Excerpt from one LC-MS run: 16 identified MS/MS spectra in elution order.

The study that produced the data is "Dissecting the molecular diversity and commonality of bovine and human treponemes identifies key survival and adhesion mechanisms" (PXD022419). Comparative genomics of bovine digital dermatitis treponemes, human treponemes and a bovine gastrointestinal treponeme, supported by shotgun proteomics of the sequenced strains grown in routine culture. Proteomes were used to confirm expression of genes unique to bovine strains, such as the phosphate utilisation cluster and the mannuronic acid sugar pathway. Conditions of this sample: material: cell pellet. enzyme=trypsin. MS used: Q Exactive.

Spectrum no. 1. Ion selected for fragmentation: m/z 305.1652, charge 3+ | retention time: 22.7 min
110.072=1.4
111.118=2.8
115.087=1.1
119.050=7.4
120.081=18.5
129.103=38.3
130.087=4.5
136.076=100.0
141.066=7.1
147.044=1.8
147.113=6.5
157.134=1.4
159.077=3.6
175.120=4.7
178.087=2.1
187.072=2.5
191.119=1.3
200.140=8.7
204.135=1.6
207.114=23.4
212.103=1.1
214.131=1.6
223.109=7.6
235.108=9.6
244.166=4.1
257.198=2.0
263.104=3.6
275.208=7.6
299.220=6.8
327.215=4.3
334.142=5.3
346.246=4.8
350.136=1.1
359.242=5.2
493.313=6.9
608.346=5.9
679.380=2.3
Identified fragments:
147.113	y1
275.208	y2
346.246	y3
493.313	y4
608.346	y5
679.380	y6
235.108	b2
129.103	y1-H2O
130.087	y1-NH3
257.198	y2-H2O
207.114	a2
159.077	internal AD-CO
187.072	internal AD
200.140	internal AK
263.104	internal DF
334.142	internal ADF
350.136	internal YAD
120.081	Imm-F
136.076	Imm-Y
Leading candidate: AYADFAKK (0.99)

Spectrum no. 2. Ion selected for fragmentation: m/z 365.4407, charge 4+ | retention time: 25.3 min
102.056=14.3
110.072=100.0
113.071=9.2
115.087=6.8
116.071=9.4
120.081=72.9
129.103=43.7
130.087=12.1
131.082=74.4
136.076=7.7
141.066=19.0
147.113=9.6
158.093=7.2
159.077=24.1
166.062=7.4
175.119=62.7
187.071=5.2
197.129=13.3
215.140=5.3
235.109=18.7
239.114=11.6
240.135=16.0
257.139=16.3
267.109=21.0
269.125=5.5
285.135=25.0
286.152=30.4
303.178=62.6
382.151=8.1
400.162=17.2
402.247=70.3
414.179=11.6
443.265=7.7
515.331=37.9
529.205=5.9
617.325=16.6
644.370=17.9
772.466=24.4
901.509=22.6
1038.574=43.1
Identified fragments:
175.119	y1
303.178	y2
402.247	y3
515.331	y4
644.370	y5
772.466	y6
901.509	y7
1038.574	y8
159.077	b2
158.093	y1-NH3
286.152	y2-NH3
141.066	b2-H2O
131.082	a2
187.071	internal AD
239.114	internal HE-CO
257.139	internal FH-CO
267.109	internal HE
285.135	internal FH
400.162	internal DFH
414.179	internal FHE
529.205	internal DFHE
102.056	Imm-E
110.072	Imm-H
120.081	Imm-F
Leading candidate: SADFHEKEIVQR (0.99)

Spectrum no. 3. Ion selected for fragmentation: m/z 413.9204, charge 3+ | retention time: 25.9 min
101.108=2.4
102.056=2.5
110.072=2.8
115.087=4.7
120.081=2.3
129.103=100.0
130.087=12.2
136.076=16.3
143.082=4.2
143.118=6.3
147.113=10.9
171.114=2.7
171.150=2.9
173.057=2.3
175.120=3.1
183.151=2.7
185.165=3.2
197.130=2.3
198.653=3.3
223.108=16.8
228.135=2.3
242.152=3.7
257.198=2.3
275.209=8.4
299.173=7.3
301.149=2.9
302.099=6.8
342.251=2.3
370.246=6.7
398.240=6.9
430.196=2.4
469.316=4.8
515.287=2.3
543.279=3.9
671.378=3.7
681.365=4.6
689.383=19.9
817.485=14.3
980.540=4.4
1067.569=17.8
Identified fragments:
147.113	y1
275.209	y2
398.240	b4
129.103	y1-H2O
130.087	y1-NH3
257.198	y2-H2O
370.246	a4
101.108	Imm-K
Leading candidate: LLGNPLKNDKK (0.90)

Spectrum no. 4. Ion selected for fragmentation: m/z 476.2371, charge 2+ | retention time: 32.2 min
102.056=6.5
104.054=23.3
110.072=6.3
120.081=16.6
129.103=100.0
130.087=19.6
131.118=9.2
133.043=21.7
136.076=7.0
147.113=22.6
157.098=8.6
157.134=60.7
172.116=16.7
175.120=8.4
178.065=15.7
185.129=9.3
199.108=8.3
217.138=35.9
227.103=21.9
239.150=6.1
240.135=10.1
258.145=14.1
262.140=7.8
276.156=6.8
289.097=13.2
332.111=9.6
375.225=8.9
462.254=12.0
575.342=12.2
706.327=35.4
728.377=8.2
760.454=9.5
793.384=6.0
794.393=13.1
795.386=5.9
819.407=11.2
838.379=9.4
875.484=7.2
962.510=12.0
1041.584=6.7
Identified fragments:
147.113	y1
276.156	y2
838.379	y7
129.103	y1-H2O
130.087	y1-NH3
258.145	y2-H2O
102.056	Imm-E
104.054	Imm-M
133.043	Imm-C(cam)
Leading candidate: IC(+57.02)AMLSEK (0.85); or another sequence or form (0.15)

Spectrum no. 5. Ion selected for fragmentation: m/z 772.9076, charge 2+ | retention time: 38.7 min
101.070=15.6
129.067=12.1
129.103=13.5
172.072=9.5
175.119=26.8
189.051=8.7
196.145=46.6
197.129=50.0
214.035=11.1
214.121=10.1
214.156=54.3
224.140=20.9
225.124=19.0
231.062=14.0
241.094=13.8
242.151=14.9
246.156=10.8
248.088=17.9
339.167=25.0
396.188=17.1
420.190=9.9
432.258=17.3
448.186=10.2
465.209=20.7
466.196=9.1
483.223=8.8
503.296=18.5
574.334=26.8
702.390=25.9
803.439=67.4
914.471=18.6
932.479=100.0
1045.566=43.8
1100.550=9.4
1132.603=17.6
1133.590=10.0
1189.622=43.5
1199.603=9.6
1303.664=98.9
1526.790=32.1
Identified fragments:
175.119	y1
246.156	y2
432.258	y4
503.296	y5
574.334	y6
702.390	y7
803.439	y8
932.479	y9
1045.566	y10
1132.603	y11
1189.622	y12
1303.664	y13
242.151	b2
914.471	y9-H2O
224.140	b2-H2O
225.124	b2-NH3
339.167	b3-NH3
396.188	b4-NH3
483.223	b5-NH3
101.070	a1
214.156	a2
172.072	internal NG
Leading candidate: QLNGSIETQAASVAR (0.99)

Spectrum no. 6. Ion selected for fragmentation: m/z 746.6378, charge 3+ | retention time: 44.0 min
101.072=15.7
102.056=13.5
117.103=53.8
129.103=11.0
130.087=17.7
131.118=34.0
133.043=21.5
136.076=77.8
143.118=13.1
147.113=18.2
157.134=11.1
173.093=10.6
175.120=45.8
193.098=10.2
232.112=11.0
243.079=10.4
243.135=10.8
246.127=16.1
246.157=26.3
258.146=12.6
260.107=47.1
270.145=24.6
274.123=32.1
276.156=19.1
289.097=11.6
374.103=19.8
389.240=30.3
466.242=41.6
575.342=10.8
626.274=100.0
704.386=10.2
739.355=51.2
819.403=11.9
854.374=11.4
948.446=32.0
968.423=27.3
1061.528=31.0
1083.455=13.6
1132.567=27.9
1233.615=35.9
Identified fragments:
175.120	y1
246.157	y2
466.242	y4
626.274	y5
739.355	y6
968.423	y8
1083.455	y9
274.123	b2
246.127	a2
289.097	internal C(+57.02)Q
101.072	Imm-Q
102.056	Imm-E
133.043	Imm-C(cam)
136.076	Imm-Y
Leading candidate: LC(+57.02)QAAEDM(+15.99)GYDNDIC(+57.02)GYAR (0.99)

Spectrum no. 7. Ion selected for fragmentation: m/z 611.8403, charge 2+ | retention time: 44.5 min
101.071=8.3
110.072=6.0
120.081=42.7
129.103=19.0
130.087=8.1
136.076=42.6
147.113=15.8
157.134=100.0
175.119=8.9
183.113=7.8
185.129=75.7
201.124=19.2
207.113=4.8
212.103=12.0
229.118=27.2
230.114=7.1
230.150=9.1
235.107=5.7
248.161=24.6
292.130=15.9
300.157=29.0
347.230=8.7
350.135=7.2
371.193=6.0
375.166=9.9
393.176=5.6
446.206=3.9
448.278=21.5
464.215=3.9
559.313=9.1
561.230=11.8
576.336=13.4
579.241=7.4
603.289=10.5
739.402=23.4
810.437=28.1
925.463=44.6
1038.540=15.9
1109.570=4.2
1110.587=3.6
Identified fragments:
147.113	y1
248.161	y2
347.230	y3
448.278	y4
576.336	y5
739.402	y6
810.437	y7
925.463	y8
1038.540	y9
185.129	b2
129.103	y1-H2O
130.087	y1-NH3
230.150	y2-H2O
559.313	y5-NH3
157.134	a2
183.113	internal TV-H2O
201.124	internal TV
207.113	internal AY-CO
212.103	internal QT-H2O
229.118	internal LD
230.114	internal QT
235.107	internal AY
292.130	internal YQ
300.157	internal ALD
350.135	internal DAY
371.193	internal ALDA
375.166	internal YQT-H2O
393.176	internal YQT
464.215	internal AYQT
101.071	Imm-Q
136.076	Imm-Y
Leading candidate: LALDAYQTVTK (0.99)

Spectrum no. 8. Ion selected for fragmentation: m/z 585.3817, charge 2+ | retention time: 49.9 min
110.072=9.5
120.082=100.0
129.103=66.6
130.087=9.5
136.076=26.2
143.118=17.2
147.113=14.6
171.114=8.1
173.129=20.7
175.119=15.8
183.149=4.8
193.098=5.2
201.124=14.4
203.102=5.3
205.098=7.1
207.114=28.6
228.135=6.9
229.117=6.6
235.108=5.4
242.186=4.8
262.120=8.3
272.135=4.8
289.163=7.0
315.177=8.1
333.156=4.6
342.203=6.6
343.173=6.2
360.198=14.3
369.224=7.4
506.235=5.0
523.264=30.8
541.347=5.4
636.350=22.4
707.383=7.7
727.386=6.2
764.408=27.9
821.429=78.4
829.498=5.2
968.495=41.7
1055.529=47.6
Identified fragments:
147.113	y1
829.498	y7
242.186	b2
129.103	y1-H2O
130.087	y1-NH3
Leading candidate: LKVEILEVVK (0.90)
Another precursor seems to contribute: ISFGGALYAGGR (2+), giving y1 175.119, b2 201.124, y3 289.163, y4 360.198, y5 523.264, y6 636.350, y7 707.383, y8 764.408, y9 821.429, y10 968.495, y11 1055.529

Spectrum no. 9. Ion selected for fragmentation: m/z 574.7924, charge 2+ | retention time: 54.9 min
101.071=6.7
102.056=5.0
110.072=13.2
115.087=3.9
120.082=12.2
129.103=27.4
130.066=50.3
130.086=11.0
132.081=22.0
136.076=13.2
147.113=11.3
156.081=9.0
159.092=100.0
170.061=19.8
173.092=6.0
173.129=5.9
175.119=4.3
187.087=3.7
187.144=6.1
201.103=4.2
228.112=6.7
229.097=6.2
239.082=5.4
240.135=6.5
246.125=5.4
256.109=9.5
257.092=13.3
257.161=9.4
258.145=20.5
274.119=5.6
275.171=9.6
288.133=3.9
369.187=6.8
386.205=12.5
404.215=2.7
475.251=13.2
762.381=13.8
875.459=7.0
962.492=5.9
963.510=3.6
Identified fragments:
147.113	y1
275.171	y2
404.215	y3
475.251	y4
762.381	y6
875.459	y7
962.492	y8
274.119	b2
129.103	y1-H2O
130.086	y1-NH3
257.161	y2-H2O
258.145	y2-NH3
386.205	y3-H2O
256.109	b2-H2O
246.125	a2
173.092	internal TA
288.133	internal WT
101.071	Imm-Q
102.056	Imm-E
159.092	Imm-W
Leading candidate: WSLWTAEQK (0.99)

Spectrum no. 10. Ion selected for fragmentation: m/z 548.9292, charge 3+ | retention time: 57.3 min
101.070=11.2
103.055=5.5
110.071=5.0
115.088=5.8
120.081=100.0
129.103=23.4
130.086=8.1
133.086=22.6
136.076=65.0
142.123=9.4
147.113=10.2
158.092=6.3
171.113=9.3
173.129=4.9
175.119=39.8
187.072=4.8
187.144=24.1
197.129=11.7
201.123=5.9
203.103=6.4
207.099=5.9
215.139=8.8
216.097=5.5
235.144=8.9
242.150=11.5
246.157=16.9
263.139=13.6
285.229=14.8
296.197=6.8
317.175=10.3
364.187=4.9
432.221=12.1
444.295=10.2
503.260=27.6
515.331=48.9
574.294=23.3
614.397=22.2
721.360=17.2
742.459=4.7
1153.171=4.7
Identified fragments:
175.119	y1
246.157	y2
432.221	y4
503.260	y5
574.294	y6
721.360	y7
158.092	y1-NH3
201.123	a2
187.072	internal GE
216.097	internal TN
235.144	internal YV-CO
263.139	internal YV
120.081	Imm-F
136.076	Imm-Y
Leading candidate: IDTNSMYVFAAGEAR (0.90)
Another precursor seems to contribute: ITVYLADQQVAAVVR (3+), giving b2 215.139, y4 444.295, y5 515.331, y6 614.397, y7 742.459

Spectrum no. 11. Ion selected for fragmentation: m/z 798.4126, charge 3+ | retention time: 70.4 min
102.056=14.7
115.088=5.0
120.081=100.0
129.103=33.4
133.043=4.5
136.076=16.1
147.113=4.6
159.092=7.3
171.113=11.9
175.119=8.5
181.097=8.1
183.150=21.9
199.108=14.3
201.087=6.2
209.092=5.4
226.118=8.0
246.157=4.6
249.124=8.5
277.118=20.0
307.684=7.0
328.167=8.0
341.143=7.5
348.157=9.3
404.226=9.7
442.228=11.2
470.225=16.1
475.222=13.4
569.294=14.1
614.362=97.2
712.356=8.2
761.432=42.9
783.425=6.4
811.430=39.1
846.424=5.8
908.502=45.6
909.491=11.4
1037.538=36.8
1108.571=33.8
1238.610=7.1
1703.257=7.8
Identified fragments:
175.119	y1
246.157	y2
404.226	y4
614.362	y6
307.684	y6^2+
761.432	y7
908.502	y8
1037.538	y9
1108.571	y10
712.356	b7
811.430	b8
226.118	b2-NH3
171.113	internal GI
181.097	internal PT-H2O
199.108	internal PT
201.087	internal EA
249.124	internal TF
277.118	internal FE
348.157	internal FEA
470.225	internal PDSGI
475.222	internal PTFE
569.294	internal PDSGIV
102.056	Imm-E
120.081	Imm-F
Leading candidate: NKPDSGIVPTFEAEFFPIGTAR (0.90)

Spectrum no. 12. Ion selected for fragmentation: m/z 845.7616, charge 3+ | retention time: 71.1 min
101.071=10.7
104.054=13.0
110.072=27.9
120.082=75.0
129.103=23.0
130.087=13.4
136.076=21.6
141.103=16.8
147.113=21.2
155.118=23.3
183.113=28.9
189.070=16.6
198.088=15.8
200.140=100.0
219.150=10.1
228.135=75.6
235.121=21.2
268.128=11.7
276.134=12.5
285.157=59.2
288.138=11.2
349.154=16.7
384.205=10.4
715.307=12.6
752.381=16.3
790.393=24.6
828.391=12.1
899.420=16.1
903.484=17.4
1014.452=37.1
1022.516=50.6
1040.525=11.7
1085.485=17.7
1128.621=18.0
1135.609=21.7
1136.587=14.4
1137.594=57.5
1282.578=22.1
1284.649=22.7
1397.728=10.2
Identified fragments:
147.113	y1
903.484	y8
1137.594	y10
1284.649	y11
1397.728	y12
228.135	b2
285.157	b3
790.393	b7
129.103	y1-H2O
130.087	y1-NH3
1022.516	y9-H2O
268.128	b3-NH3
200.140	a2
189.070	internal GM
235.121	internal PH
276.134	internal FQ
288.138	internal GMV
349.154	internal NYA
101.071	Imm-Q
104.054	Imm-M
110.072	Imm-H
120.082	Imm-F
136.076	Imm-Y
Leading candidate: NIGMVFQNYAIFPHLSVEDNVK (0.90)
Another precursor seems to contribute: FVHDESLADANTVIGNVTEDFIK (3+), giving b3 384.205, b6 715.307, y6 752.381, b7 828.391, b9 1014.452, b10 1085.485, y10 1135.609

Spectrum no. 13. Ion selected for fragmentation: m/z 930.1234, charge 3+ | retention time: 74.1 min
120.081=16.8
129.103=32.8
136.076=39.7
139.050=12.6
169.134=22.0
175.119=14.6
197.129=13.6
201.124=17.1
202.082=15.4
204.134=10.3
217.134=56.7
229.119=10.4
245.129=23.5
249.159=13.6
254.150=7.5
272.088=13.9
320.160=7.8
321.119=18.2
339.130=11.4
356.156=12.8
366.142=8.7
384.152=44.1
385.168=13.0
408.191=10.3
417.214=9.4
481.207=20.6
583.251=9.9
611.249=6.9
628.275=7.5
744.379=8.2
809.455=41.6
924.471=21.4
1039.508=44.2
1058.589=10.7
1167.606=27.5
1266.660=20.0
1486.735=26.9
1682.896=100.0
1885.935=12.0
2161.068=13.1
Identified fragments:
175.119	y1
809.455	y7
924.471	y8
1039.508	y9
1167.606	y10
1266.660	y11
1486.735	y13
1682.896	y15
2161.068	y19
384.152	b4
481.207	b5
628.275	b6
366.142	b4-H2O
611.249	b6-NH3
356.156	a4
169.134	internal PV-CO
197.129	internal PV
201.124	internal LS
202.082	internal SN
217.134	internal PF-CO
245.129	internal PF
254.150	internal PVG
320.160	internal VGY
408.191	internal PFY
417.214	internal PVGY
120.081	Imm-F
136.076	Imm-Y
Leading candidate: (-17.03)-QASNPFYLSDPVGYVKDDGTISIYR (0.90)

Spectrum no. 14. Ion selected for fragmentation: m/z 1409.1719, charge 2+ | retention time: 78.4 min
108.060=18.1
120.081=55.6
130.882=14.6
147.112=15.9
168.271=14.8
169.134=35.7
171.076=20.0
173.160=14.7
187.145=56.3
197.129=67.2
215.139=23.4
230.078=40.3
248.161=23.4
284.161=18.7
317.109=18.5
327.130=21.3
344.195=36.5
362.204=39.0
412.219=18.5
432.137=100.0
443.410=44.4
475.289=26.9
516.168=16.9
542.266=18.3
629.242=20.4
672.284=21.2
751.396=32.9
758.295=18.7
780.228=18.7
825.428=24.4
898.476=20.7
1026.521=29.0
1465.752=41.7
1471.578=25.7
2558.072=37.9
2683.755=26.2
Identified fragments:
147.112	y1
248.161	y2
362.204	y3
475.289	y4
751.396	y6
898.476	y7
1026.521	y8
1465.752	y12
215.139	b2
344.195	y3-H2O
197.129	b2-H2O
284.161	b3-H2O
629.242	b6-NH3
187.145	a2
230.078	internal DN
317.109	internal SDN
327.130	internal PDN
432.137	internal SDND
120.081	Imm-F
Leading candidate: TISDNDFPVFSEPDNIQFFEINTK (0.90)

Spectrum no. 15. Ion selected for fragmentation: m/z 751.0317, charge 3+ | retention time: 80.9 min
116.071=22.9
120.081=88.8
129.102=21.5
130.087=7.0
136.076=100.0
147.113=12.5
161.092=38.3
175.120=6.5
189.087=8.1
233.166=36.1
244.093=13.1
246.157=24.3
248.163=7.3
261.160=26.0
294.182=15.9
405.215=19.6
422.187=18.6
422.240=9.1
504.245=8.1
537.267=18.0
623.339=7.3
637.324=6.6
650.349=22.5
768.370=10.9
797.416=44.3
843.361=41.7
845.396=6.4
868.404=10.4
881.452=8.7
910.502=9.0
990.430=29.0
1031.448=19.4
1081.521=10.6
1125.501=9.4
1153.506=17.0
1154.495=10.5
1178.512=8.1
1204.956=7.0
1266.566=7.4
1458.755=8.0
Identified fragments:
147.113	y1
294.182	y2
422.240	y3
537.267	y4
650.349	y5
797.416	y6
910.502	y7
189.087	b2
1031.448	b9
1178.512	b10
129.102	y1-H2O
130.087	y1-NH3
405.215	y3-NH3
161.092	a2
233.166	internal IF-CO
244.093	internal DQ
261.160	internal IF
504.245	internal FIDQ
120.081	Imm-F
136.076	Imm-Y
Leading candidate: TSPMERVDDFYIFIDQFK (0.99)

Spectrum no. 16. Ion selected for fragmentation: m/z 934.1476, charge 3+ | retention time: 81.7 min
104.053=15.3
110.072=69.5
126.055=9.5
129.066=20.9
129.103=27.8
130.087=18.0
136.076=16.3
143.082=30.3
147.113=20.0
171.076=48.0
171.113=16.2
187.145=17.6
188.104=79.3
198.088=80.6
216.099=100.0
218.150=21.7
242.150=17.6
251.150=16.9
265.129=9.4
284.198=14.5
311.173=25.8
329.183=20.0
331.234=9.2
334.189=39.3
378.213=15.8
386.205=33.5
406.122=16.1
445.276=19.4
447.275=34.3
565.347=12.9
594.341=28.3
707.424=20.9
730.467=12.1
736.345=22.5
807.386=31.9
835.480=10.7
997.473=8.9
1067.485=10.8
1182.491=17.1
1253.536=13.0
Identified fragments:
147.113	y1
218.150	y2
331.234	y3
445.276	y4
736.345	y6
807.386	y7
1067.485	y9
1182.491	y10
1253.536	y11
216.099	b2
329.183	b3
386.205	b4
129.103	y1-H2O
130.087	y1-NH3
198.088	b2-H2O
311.173	b3-H2O
188.104	a2
171.113	internal IG
242.150	internal LQ
251.150	internal HL
284.198	internal IGI
334.189	internal PVH
406.122	internal C(+57.02)MN
447.275	internal LPVH
594.341	internal PVHLF
707.424	internal PVHLFL
104.053	Imm-M
110.072	Imm-H
Leading candidate: NTIGILPVHLFLQTADMEAC(+57.02)MNLAK (0.99)